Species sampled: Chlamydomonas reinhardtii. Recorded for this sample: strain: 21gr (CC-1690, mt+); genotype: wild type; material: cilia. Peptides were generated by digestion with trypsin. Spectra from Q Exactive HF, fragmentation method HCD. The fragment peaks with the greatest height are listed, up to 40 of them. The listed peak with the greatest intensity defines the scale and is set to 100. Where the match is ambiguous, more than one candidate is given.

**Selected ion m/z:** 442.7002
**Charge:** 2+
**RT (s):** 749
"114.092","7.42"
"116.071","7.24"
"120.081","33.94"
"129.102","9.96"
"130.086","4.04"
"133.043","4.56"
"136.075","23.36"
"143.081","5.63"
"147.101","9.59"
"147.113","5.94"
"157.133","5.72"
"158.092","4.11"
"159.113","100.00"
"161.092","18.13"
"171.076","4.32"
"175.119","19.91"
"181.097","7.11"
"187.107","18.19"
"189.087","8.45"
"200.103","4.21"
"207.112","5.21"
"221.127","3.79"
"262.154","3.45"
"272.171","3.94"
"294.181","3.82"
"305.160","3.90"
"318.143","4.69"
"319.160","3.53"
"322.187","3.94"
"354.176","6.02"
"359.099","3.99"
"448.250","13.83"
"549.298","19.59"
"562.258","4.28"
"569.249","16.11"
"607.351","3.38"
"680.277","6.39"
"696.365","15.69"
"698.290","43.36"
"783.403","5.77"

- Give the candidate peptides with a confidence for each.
  SVESC[Carbamidomethyl]FR
Confidence in the match: very strong, 98%
Other possibilities: nothing close

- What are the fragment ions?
  175.119 (y1), 322.187 (y2), 569.249 (y4), 698.290 (y5), 187.107 (b2), 158.092 (y1-NH3), 305.160 (y2-NH3), 680.277 (y5-H2O), 159.113 (a2), 120.081 (imm F), 133.043 (imm C(cam))

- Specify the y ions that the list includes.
  y1, y2, y4 and y5.